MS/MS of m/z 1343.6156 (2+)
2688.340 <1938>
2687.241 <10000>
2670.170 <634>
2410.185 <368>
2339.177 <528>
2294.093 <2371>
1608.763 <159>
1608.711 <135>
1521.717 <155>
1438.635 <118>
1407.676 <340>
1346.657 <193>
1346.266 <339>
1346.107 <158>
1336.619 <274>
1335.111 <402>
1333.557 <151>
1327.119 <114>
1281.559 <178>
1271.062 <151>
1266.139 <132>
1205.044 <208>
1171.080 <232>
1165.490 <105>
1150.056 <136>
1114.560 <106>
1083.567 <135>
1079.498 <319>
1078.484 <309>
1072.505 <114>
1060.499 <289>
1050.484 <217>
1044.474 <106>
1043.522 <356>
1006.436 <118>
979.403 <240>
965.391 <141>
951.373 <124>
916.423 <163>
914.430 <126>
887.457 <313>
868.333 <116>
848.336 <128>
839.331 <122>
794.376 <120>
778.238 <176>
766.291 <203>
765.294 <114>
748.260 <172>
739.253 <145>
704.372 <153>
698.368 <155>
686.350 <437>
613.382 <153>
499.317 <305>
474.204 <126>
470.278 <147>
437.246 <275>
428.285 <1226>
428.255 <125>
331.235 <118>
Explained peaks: y3 331.235, y4 428.285, internal PGSMT 474.204, y5 499.317, b7-NH3 748.260, b7 765.294, b8-H2O 848.336, y8 887.457, b9 979.403, a10 1050.484, b10 1078.484, b13-NH3 1333.557, prec-NH3++ 1335.111, y12 1336.619, y13 1407.676, y14 1521.717, y15 1608.711, y22 2294.093
Candidate: DYNPGSMTIVSNASC[Carbamidomethyl]TTN[Deamidated]C[Carbamidomethyl]LAPLAK
Assignment confidence: leaning

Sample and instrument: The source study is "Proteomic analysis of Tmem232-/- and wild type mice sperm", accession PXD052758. Biological source: Mus musculus. The sample: material: sperm from caudal epididymis; time: 8 weeks old; multiplexed genotypes: Tmem232 knockout and wild type. Digest: trypsin. Instrument for these spectra: timsTOF Pro. Multiply charged fragments may be listed at their singly charged m/z, since the data were charge-deconvoluted.